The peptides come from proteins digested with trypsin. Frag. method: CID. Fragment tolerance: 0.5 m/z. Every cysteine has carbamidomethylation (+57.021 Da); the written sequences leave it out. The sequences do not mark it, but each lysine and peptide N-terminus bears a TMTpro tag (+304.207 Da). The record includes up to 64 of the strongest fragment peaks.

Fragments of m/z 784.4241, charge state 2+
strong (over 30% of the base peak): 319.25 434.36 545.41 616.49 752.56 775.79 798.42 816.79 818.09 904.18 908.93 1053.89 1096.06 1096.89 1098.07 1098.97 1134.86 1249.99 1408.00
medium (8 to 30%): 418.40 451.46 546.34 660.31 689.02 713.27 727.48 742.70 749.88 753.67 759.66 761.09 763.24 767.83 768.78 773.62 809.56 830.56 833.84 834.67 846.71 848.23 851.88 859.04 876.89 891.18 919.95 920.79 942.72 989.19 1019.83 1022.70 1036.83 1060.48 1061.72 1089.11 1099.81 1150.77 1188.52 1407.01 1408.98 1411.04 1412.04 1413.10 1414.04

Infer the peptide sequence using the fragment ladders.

Precursor record: m/z 784.4241 | charge 2+ | neutral mass 1566.834 Da.

In the y series, reading runs from the C-terminus and begins at water plus a proton (19.018):
y? 319.25: +300.23 = a gap that may be H + Y, or N + W (this step gives no order)
y? 434.36: +115.11 = D
y? 908.93: +474.57 = a gap that this step does not resolve
y? 1022.70: +113.77 = N
y? 1150.77: +128.07 = Q
Last y ion to whole peptide (MH+): 417.07 = L/I with the terminal +304.21

b series from the N-terminal end, starting value H+ (1.007):
b1 418.40: +417.39 = L/I with the terminal +304.21
b? 773.62: +355.22 = a gap that this step does not resolve
b? 920.79: +147.17 = F
b? 1019.83: +99.04 = V
b? 1134.86: +115.03 = D
b? 1249.99: +115.13 = D
Interval from the last b ion to the full peptide (MH+ less H2O): 299.84 = a gap that may be H + Y, or N + W (this step gives no order)

From b 773.62, y 908.93 and the neutral mass: 113.70 = L/I

Together the steps give LQNLFVDD[300.23 Da], with each open stretch written as its mass. Leu and Ile weigh the same, so both are written L.

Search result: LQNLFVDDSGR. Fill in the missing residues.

SGR weighs 300.155, for the gap of 300.23.
Peptide mass: 1566.833 Da (calculated).

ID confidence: 99%
Assigned peaks:
| m/z | ion |
|---|---|
| 319.25 | y3+ |
| 418.40 | b1+ |
| 434.36 | y4+ |
| 773.62 | b4+ |
| 775.79 | precursor-H2O++ |
| 908.93 | y8+ |
| 920.79 | b5+ |
| 1019.83 | b6+ |
| 1022.70 | y9+ |
| 1134.86 | b7+ |
| 1150.77 | y10+ |
| 1249.99 | b8+ |